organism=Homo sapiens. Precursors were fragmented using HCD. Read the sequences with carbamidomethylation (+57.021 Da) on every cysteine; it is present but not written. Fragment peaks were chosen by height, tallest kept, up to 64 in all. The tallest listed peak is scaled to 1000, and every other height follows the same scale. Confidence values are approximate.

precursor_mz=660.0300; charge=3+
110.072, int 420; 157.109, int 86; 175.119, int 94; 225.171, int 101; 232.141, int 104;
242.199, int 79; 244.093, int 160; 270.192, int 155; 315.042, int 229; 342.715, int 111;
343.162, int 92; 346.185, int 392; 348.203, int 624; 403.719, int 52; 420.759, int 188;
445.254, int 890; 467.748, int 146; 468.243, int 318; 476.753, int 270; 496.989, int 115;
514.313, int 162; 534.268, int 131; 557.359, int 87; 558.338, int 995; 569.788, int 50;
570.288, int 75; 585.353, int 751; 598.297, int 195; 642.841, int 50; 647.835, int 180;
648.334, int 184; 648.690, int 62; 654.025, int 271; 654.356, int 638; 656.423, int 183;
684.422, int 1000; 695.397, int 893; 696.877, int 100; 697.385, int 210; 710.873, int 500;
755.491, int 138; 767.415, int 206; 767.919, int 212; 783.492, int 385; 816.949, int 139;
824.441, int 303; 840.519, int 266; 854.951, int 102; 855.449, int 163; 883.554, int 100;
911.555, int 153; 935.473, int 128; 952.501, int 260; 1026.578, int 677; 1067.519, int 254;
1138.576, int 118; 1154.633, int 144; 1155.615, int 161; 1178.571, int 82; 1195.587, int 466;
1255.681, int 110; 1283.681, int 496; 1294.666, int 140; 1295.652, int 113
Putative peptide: RIPFAVVGADQEHLVNGR
How sure: secure, 99%
Elemental formula: C87H140N28O25 | Theoretical neutral mass: 1977.0544 Da | Intensity explained: 92% | Precursor neutral mass: 1977.068 Da
Ions assigned:
110.072, int 420 (Imm-H); 157.109, int 86 (y1-H2O); 175.119, int 94 (y1); 225.171, int 101 (n/a); 232.141, int 104 (y2);
242.199, int 79 (a2); 244.093, int 160 (internal-DQ); 270.192, int 155 (b2); 315.042, int 229 (n/a); 342.715, int 111 (b6 2+);
343.162, int 92 (internal-VGAD); 346.185, int 392 (y3); 348.203, int 624 (y6 2+); 403.719, int 52 (y7-H2O 2+); 420.759, int 188 (b8 2+);
445.254, int 890 (y4); 467.748, int 146 (y8-H2O 2+); 468.243, int 318 (y8-NH3 2+); 476.753, int 270 (y8 2+); 496.989, int 115 (n/a);
514.313, int 162 (b4); 534.268, int 131 (y9 2+); 557.359, int 87 (a5); 558.338, int 995 (y5); 569.788, int 50 (y10 2+);
570.288, int 75 (n/a); 585.353, int 751 (b5); 598.297, int 195 (y11 2+); 642.841, int 50 (n/a); 647.835, int 180 (y12 2+);
648.334, int 184 (y12 2+ iso1); 648.690, int 62 (n/a); 654.025, int 271 (precursor-H2O 3+); 654.356, int 638 (precursor-NH3 3+); 656.423, int 183 (a6);
684.422, int 1000 (b6); 695.397, int 893 (y6); 696.877, int 100 (n/a); 697.385, int 210 (n/a); 710.873, int 500 (b13 2+);
755.491, int 138 (a7); 767.415, int 206 (b14 2+); 767.919, int 212 (b14 2+ iso1); 783.492, int 385 (b7); 816.949, int 139 (b15 2+);
824.441, int 303 (y7); 840.519, int 266 (b8); 854.951, int 102 (y16 2+); 855.449, int 163 (y16 2+ iso1); 883.554, int 100 (a9);
911.555, int 153 (b9); 935.473, int 128 (y8-NH3); 952.501, int 260 (y8); 1026.578, int 677 (b10); 1067.519, int 254 (y9);
1138.576, int 118 (n/a); 1154.633, int 144 (b11); 1155.615, int 161 (n/a); 1178.571, int 82 (y11-NH3); 1195.587, int 466 (y11);
1255.681, int 110 (a12); 1283.681, int 496 (b12); 1294.666, int 140 (y12); 1295.652, int 113 (n/a)